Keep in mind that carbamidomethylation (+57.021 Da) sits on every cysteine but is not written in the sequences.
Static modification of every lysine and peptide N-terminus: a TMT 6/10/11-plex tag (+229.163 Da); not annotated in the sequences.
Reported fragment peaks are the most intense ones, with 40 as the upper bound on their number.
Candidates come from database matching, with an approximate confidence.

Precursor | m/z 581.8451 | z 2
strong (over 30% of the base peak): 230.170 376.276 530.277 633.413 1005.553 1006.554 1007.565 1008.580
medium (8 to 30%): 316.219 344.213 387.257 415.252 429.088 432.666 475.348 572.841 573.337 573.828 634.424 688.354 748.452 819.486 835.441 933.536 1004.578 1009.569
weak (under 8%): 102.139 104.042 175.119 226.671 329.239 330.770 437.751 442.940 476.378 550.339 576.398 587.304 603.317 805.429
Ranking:
1) NADGTVK | 99%
Modified residues: only the fixed ones; Theoretical neutral mass: 1161.6759 Da; Precursor mass error: -0.2 ppm; Bond coverage: 6 of 6; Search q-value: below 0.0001; From protein: Aldo-keto reductase family 1 member A1 (Akr1a1, P51635); Position in protein: 128-134; Precursor neutral mass: 1161.676 Da; Residues the ladder does not order: none
Peaks accounted for: 230.170 cleaved tag, 316.219 a1, 344.213 b1, 376.276 y1, 387.257 a2, 415.252 b2, 475.348 y2, 530.277 b3, 572.841 p-H2O²⁺, 573.337 p-NH3²⁺, 576.398 y3, 587.304 b4, 633.413 y4, 688.354 b5, 748.452 y5, 819.486 y6

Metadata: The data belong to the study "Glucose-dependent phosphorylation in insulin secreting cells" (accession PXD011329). Organism(s): Rattus norvegicus. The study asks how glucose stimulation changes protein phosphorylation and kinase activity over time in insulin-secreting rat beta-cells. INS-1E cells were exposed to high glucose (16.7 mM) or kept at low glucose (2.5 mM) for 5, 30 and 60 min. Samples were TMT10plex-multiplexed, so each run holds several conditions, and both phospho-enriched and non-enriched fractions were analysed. Experimental condition: strain: INS-1E; material: cell lysate; medium: Krebs-Ringer bicarbonate HEPES buffer; multiplexed conditions: high glucose 16.7 mM and low glucose 2.5 mM at 5, 30 and 60 min. Enzyme used for proteolysis: trypsin. The measurements were made on LTQ Orbitrap Elite.